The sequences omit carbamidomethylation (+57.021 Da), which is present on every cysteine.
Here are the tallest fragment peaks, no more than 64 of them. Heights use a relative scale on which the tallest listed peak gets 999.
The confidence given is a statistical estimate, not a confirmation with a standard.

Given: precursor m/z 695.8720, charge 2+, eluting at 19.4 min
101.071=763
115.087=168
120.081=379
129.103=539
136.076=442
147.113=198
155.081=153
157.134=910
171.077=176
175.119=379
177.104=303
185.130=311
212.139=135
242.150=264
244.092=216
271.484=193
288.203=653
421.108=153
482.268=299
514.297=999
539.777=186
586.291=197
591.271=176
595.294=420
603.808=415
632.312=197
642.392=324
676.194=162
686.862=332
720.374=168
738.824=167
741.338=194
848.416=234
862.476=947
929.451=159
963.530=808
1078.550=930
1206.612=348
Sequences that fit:
  ALQDTGYKPEIR - 99%
Formula: C61H99N17O20
Error: +3.0 ppm
Share of listed intensity explained: 72%
Bond coverage: 9 of 11
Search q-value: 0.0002
Source protein: L-threonine dehydratase catabolic TdcB (ilvA, B0M9W3)
Protein positions: 388-399
Observed mass: 1389.729 Da
Residues whose order the peaks leave open: A1-L2, P9-E10
Peak labels:
* 101.07 = immonium Q
* 136.08 = immonium Y
* 157.13 = a2
* 175.12 = y1
* 185.13 = b2
* 242.15 = internal LQ
* 244.09 = internal QD
* 288.20 = y2
* 482.27 = y8++
* 514.30 = y4
* 539.78 = y9++
* 586.29 = b6
* 595.29 = y10-NH3++
* 603.81 = y10++
* 642.39 = y5
* 686.86 = p-H2O++
* 862.48 = y7
* 963.53 = y8
* 1078.55 = y9
* 1206.61 = y10

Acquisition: Organisms in this study: Anaerostipes caccae and Pseudoramibacter alactolyticus. Cleaved with trypsin. How were the spectra acquired? On Q Exactive, using HCD.